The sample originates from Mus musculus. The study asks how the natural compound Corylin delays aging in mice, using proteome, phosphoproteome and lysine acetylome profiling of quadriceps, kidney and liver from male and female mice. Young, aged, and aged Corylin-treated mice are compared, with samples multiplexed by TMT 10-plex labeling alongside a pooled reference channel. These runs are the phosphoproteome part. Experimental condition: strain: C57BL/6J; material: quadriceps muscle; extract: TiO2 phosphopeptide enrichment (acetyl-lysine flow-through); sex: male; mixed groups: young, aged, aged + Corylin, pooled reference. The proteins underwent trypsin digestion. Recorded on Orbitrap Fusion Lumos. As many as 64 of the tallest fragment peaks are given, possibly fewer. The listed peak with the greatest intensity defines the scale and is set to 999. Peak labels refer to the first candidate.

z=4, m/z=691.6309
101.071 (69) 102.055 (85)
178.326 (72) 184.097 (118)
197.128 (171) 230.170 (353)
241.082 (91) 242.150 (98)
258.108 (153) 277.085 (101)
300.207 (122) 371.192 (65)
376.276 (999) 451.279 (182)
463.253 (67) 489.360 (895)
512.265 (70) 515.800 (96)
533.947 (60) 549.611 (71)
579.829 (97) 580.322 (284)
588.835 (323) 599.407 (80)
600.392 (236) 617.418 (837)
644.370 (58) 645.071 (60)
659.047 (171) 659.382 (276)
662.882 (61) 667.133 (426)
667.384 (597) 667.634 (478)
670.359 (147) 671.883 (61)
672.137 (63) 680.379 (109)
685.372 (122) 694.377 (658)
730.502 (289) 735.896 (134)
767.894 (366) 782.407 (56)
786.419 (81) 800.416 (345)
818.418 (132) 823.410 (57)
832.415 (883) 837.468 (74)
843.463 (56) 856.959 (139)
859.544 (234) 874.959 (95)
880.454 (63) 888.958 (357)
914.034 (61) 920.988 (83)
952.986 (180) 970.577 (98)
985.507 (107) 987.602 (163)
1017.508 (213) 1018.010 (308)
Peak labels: {"376.276": "y1 +K[+229.1629]", "489.360": "y2 +L", "617.418": "y3 +Q", "730.502": "y4 +I", "859.544": "y5 +E", "987.602": "y6 +Q", "451.279": "b4^2", "515.800": "b5^2 +E", "580.322": "b6^2 +E", "694.377": "b7^2 +K[+100.0160]", "463.253": "b7^3", "767.894": "b8^2 +M[+15.9949]", "512.265": "b8^3", "832.415": "b9^2 +E", "888.958": "b10^2 +I", "952.986": "b11^2 +Q", "1017.508": "b12^2 +E", "599.407": "y3-H2O", "600.392": "y3-NH3", "970.577": "y6-NH3", "680.379": "y9-NH3^2", "685.372": "b7-H2O^2", "823.410": "b9-H2O^2", "242.150": "int(IQ)", "258.108": "int(QE)", "277.085": "int(M[+15.9949]E)", "371.192": "int(EIQ)", "101.071": "immonium Q", "102.055": "immonium E", "230.170": "whole tag", "1018.010": "b12^2 isotope"}
Suggested sequence: [+229.1629]-AQK[+229.1629]DEEK[+100.0160]M[+15.9949]EIQEIQLK[+229.1629] [probable]
Molecular formula: C111[13C]12H206N25[15N]3O40S; Error: -1.3 ppm; Backbone bonds with an ion: 12 of 15; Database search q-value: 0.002; From protein: Tropomyosin alpha-1 chain (Tpm1, P58771); Position in protein: 134-149; Residues the ladder does not order: A1-D4